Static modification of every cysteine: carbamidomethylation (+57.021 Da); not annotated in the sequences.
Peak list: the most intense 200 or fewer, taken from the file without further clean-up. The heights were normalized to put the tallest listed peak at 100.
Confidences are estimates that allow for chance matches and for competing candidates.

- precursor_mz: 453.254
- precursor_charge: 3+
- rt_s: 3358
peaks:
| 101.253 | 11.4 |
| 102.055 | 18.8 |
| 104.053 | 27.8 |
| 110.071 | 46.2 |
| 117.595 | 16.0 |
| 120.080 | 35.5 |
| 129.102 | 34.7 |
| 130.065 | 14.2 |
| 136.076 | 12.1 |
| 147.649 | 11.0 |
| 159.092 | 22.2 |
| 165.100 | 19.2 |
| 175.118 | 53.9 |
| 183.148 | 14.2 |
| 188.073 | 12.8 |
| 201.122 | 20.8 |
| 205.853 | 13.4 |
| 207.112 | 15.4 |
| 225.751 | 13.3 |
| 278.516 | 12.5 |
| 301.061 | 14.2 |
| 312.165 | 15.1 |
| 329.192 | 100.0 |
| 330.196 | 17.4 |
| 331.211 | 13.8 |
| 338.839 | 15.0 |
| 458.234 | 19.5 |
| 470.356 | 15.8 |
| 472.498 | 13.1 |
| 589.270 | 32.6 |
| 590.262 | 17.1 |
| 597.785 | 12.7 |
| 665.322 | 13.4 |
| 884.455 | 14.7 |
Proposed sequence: DLKVTLVMEPGR, highly likely, 90%
PTMs: none
Elemental formula: C59H104N16O18S
Calculated mass: 1356.7435 Da
Intensity explained: 46%
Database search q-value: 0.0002
Protein match: Diaminopimelate decarboxylase (lysA, A0A0K2G781)
Order not shown by the fragments: D1-V7, P10-G11
Assigned peaks:
imm. E: 102.055
imm. M: 104.053
y3 2+: 165.100
y1: 175.118
a2: 201.122
y3-NH3: 312.165
y3: 329.192
y3 isotope: 330.196
y4: 458.234
y5: 589.270
y8-H2O: 884.455

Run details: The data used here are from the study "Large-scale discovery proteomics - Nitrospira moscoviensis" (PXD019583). The biological source of the sample is Nitrospira moscoviensis. The sample: run type: fraction series; strain: M-1; genome: NZ_CP011801.1; material: cells; medium: NOB mineral salts medium with nitrite; setting: membrane bioreactor, steady state; extract: soluble protein fraction, high pH reversed-phase fractionated; fraction: high pH fraction 8. Proteolysis: trypsin. Data acquired on Q Exactive.